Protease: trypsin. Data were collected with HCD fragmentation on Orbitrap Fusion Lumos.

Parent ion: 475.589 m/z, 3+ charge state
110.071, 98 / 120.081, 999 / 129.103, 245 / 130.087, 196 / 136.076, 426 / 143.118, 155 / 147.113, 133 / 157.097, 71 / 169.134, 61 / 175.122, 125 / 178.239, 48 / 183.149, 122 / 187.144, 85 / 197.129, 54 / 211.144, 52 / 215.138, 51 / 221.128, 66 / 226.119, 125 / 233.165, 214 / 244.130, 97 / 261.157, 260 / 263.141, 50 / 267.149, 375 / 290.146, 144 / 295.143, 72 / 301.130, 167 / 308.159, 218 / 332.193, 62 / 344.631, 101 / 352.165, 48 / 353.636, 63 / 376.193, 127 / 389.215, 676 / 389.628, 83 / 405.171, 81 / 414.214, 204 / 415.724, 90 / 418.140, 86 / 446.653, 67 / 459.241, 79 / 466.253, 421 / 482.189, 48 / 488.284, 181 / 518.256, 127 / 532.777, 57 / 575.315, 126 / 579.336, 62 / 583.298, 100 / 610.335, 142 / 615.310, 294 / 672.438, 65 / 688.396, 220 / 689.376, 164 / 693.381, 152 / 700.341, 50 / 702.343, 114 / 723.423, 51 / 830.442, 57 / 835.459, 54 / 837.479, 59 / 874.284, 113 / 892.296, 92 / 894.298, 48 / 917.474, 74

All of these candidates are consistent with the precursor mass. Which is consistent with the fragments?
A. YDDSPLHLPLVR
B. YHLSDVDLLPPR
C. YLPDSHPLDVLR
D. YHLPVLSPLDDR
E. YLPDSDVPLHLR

YHLPVLSPLDDR, labeled D.

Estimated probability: 99%
What each peak is: imm. H 110.071, imm. Y 136.076, y1 175.122, y2 290.146, b2 301.130, y5^2+ 308.159, y3 405.171, b3 414.214, y4 518.256, b5 610.335, y5 615.310, y6 702.343, b6 723.423